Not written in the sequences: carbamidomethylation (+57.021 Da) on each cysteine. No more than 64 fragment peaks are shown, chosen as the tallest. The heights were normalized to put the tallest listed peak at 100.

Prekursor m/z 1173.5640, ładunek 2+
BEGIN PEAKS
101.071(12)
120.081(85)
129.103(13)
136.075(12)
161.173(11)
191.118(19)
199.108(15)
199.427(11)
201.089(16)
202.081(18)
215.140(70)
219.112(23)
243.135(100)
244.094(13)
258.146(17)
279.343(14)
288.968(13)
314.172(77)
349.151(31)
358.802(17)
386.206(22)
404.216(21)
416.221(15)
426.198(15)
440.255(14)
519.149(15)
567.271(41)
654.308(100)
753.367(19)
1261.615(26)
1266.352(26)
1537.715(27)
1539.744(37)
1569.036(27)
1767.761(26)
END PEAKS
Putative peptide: LEAFSNFPTIQDETVSYQEK
How sure: 90%
Modifications: none | Precursor error: +3.0 ppm | Share of listed intensity explained: 72% | Protein: Methyl-accepting chemotaxis protein (HMPREF9195_02352, A0AA87TDW5) | Location: 78-97 | Measured neutral mass: 2345.113 Da
Peak identities:
- 243.135: b2
- 654.308: y5
- 120.081: Imm-F
- 314.172: b3
- 215.140: a2
- 567.271: y4
- 349.151: internal FSN
- 1537.715: y13
- 219.112: internal AF
- 386.206: y3-18
- 404.216: y3
- 191.118: internal AF-28
- 753.367: y6
- 202.081: internal SN
- 258.146: y2-18
- 199.108: internal PT
- 129.103: y1-18
- 244.094: internal QD
- 136.075: Imm-Y
- 101.071: Imm-Q

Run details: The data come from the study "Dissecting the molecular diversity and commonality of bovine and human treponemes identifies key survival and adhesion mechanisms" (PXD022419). Recorded for this sample: material: cell pellet. Protein digestion was performed with trypsin. The experiment used Q Exactive as its mass spectrometer.